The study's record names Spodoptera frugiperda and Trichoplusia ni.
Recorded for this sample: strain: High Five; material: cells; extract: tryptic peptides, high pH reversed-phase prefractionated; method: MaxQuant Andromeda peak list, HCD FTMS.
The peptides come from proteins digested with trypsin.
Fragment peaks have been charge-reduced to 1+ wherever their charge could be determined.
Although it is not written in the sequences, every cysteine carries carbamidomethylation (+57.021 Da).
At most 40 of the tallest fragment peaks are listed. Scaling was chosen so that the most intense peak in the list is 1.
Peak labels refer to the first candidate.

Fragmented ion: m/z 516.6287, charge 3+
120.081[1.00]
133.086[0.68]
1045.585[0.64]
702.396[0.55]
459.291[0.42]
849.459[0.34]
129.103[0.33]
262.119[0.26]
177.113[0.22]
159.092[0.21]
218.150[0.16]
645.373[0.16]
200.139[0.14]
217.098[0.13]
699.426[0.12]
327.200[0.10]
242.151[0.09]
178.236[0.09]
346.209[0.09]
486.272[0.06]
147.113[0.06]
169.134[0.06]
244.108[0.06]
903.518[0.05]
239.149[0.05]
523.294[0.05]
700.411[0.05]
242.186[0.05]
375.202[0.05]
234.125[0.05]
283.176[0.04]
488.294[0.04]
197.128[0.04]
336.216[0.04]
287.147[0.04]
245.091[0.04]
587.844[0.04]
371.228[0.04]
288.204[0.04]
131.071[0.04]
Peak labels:
147.113 → y1
218.150 → y2
346.209 → y3
459.291 → y4
645.373 → y5
702.396 → y6
849.459 → y7
1045.585 → y9
523.294 → y9 2+
262.119 → b2
375.202 → b3
699.426 → b6
903.518 → b8
129.103 → y1-H2O
200.139 → y2-H2O
244.108 → b2-H2O
245.091 → b2-NH3
486.272 → b4-NH3
234.125 → a2
169.134 → PV-CO internal
197.128 → PV internal
242.151 → LQ internal
242.186 → IK internal
120.081 → immonium F
159.092 → immonium W
Sequence: FNIKPVFGWLQAK, probability 99%
Chemical formula: C77H114N18O16
Mass error: -1.1 ppm
Neutral mass: 1546.864 Da